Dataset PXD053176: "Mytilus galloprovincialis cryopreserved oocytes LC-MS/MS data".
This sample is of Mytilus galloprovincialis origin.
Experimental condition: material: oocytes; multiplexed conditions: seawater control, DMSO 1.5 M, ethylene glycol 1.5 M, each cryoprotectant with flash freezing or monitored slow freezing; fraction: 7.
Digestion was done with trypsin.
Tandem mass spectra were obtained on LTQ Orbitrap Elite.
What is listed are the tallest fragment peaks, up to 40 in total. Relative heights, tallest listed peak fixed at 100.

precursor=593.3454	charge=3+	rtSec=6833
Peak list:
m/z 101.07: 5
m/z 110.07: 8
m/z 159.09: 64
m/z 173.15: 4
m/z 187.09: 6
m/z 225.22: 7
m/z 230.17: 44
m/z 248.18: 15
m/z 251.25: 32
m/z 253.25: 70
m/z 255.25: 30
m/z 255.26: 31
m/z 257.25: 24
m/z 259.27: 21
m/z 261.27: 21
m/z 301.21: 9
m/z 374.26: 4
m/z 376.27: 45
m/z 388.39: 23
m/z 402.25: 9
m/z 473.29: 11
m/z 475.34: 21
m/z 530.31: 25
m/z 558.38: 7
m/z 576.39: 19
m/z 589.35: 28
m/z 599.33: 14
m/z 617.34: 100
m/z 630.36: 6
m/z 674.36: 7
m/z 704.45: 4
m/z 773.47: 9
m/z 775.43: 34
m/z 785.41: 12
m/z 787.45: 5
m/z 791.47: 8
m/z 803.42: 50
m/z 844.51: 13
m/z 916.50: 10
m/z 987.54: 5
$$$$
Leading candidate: [+229.1629]-ATAGSWIASQTVK[+229.1629] 99%
PTMs: a TMT 6/10/11-plex tag on the N-terminus and a TMT 6/10/11-plex tag on K13
Monoisotopic mass: 1777.0140 Da
Bonds covered: 12 of 12
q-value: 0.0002
From protein: Proteasome subunit beta (MGAL_10B088456, A0A8B6FB32)
Protein positions: 88-100
Residues the ladder does not order: none
Labelled peaks:
101.07: imm(Q)
159.09: imm(W)
230.17: whole tag
301.21: b1
374.26: a2
376.27: y1
402.25: b2
473.29: b3
475.34: y2
530.31: b4
558.38: y3-H2O
576.39: y3
589.35: a5
599.33: b5-H2O
617.34: b5
704.45: y4
773.47: y5-H2O
775.43: a6
785.41: b6-H2O
791.47: y5
803.42: b6
844.51: y6-H2O
916.50: b7
987.54: b8